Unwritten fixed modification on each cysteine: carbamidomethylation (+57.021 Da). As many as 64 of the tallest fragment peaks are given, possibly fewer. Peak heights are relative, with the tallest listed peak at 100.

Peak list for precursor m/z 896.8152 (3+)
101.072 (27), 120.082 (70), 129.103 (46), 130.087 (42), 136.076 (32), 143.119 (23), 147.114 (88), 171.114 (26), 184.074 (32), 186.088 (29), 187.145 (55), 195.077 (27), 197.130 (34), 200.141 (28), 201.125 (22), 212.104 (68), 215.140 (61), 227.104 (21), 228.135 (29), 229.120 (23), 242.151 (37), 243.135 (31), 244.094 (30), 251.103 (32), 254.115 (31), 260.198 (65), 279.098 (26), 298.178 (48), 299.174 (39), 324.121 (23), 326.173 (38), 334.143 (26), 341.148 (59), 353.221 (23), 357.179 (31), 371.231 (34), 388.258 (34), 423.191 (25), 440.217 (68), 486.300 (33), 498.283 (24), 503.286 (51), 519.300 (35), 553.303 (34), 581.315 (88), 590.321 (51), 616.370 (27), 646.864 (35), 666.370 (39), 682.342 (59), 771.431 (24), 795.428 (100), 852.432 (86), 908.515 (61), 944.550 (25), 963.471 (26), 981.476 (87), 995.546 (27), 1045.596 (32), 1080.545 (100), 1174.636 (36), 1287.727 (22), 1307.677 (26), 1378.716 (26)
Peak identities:
147.114  y(1)+
260.198  y(2)+
388.258  y(3)+
519.300  y(4)+
666.370  y(5)+
852.432  y(7)+
981.476  y(8)+
1080.545  y(9)+
1307.677  y(11)+
1378.716  y(12)+
212.104  b(2)+
341.148  b(3)+
440.217  b(4)+
553.303  b(5)+
682.342  b(6)+
795.428  b(7)+
908.515  b(8)+
995.546  b(9)+
129.103  y(1)-H2O+
130.087  y(1)-NH3+
371.231  y(3)-NH3+
963.471  y(8)-H2O+
195.077  b(2)-NH3+
324.121  b(3)-NH3+
423.191  b(4)-NH3+
186.088  int. AN
200.141  int. NL-CO
201.125  int. LS
227.104  int. PE
228.135  int. NL
229.120  int. EV
242.151  int. QL
243.135  int. IE
299.174  int. IAN
326.173  int. PEV
334.143  int. GEF
101.072  Imm-Q
120.082  Imm-F
Candidates: {"NPEVIELLSTTIANLVEGEFMQLK": "high"}
Modified residues: none
Precursor error: +5.4 ppm
Explained intensity: 65%
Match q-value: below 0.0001
Source protein: Trans-hexaprenyltranstransferase (CAALFM_CR00570WA, A0A1D8PRR4)
Protein positions: 259-282
Protein's organism: Candida albicans
Neutral mass: 2687.424 Da
Likely co-fragmented peptide: ITTIVDQISTLTLLETSQLINELK, 3+, precursor 896.18. Ions: b(2)+ 215.140, y(4)+ 503.286, y(5)+ 616.370, b(7)+ 771.431, y(8)+ 944.550, y(9)+ 1045.596, y(10)+ 1174.636, y(11)+ 1287.727

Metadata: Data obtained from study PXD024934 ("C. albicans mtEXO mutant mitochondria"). Sample: Candida albicans. Recorded for this sample: material: isolated mitochondria; extract: FASP trypsin digest. The sample was digested using trypsin. Peptides were fragmented with HCD and the spectra were recorded on LTQ Orbitrap Elite.